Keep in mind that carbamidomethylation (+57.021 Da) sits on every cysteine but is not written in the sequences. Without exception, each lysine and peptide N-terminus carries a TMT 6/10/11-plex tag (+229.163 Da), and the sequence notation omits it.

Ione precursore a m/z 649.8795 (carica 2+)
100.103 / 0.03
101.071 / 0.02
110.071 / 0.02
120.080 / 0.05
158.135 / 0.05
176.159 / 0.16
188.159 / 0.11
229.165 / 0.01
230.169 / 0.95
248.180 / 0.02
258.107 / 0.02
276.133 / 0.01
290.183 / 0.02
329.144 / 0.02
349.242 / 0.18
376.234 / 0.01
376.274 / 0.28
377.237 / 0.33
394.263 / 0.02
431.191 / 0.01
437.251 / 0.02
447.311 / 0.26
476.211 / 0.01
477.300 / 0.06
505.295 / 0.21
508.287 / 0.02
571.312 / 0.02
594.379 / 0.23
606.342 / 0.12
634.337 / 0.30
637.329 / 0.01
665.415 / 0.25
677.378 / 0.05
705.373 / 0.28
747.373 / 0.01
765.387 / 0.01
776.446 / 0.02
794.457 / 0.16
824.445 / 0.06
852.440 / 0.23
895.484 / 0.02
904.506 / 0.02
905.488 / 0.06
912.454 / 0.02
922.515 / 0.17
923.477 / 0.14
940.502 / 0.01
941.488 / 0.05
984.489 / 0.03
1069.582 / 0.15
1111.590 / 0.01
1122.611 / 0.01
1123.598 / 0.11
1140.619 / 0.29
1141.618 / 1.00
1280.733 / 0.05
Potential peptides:
1) FQEAFAK, firm, 99%
Monoisotopic mass: 1297.7436 Da; Error: +0.6 ppm; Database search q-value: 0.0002; Neutral mass: 1297.744 Da; Order not shown by the fragments: none
Interpreted peaks: immonium Q at 101.071, immonium F at 120.080, cleaved tag at 230.169, QE internal at 258.107, QEA internal at 329.144, a1 at 349.242, y1 at 376.274, b1 at 377.237, y2 at 447.311, QEAF internal at 476.211, a2 at 477.300, b2 at 505.295, y3 at 594.379, a3 at 606.342, b3 at 634.337, y4 at 665.415, a4 at 677.378, b4 at 705.373, y5-H2O at 776.446, y5 at 794.457, a5 at 824.445, b5 at 852.440, a6 at 895.484, y6-H2O at 904.506, y6-NH3 at 905.488, y6 at 922.515, b6 at 923.477

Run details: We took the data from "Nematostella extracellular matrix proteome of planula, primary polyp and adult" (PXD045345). The sample analysed here came from Nematostella vectensis. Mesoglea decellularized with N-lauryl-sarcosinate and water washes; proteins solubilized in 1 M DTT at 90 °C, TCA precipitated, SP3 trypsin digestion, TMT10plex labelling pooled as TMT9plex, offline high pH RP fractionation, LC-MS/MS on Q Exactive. Recorded for this sample: material: decellularized mesoglea (extracellular matrix). Proteolysis: trypsin. Tandem mass spectra were obtained on Q Exactive.